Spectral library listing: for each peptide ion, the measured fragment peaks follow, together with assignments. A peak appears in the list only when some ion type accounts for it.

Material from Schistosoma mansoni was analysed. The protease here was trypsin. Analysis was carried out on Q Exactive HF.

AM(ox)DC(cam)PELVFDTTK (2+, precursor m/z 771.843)
129.102 | 16 <y1-H2O>
130.086 | 6 <y1-NH3>
147.112 | 9 <y1>
155.081 | 5 <b2-CH4SO>
219.080 | 30 <b2>
270.108 | 5 <b3-CH4SO>
334.106 | 23 <b3>
340.186 | 20 <internal-PEL>
349.207 | 8 <y3>
430.138 | 9 <b4-CH4SO>
439.255 | 7 <internal-PELV>
464.235 | 15 <y4>
611.302 | 41 <y5>
701.347 | 9 <internal-PELVFD>
710.374 | 27 <y6>
952.500 | 9 <y8>
1049.549 | 100 <y9>
1209.573 | 11 <y10>
1324.610 | 45 <y11>
Certainty: near certain, 99%